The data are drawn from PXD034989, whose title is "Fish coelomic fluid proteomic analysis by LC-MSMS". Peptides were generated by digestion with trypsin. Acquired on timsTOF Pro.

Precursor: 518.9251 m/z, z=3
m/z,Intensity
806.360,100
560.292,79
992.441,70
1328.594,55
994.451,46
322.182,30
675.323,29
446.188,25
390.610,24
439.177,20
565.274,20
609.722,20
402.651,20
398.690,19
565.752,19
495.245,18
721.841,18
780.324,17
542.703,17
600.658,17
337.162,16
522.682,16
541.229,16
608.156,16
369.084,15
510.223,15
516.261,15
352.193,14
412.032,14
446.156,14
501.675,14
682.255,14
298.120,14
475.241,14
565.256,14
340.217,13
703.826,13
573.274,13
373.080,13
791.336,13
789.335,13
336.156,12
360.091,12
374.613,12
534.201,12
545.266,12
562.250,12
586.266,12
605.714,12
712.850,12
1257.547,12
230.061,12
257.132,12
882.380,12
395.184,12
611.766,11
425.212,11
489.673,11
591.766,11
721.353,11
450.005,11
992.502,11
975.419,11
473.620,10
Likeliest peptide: LLAGAHWMDTHFR
Confidence: near certain
Mass error: -1.7 ppm | Cleavages seen: 9 of 12 | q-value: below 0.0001 | Stretches of unproven order: G4-A5, T10-H11, F12-R13
Ions assigned: y2+ 322.182; internal AGAH 337.162; internal AHW 395.184; internal WMDT 534.201; y4+ 560.292; y8++ 565.256; y8++ 13C 565.752; y9-H2O++ 591.766; y5+ 675.323; y12++ 721.353; y6-NH3+ 789.335; y6+ 806.360; y7-NH3+ 975.419; y7+ 992.441; y10+ 1257.547; y11+ 1328.594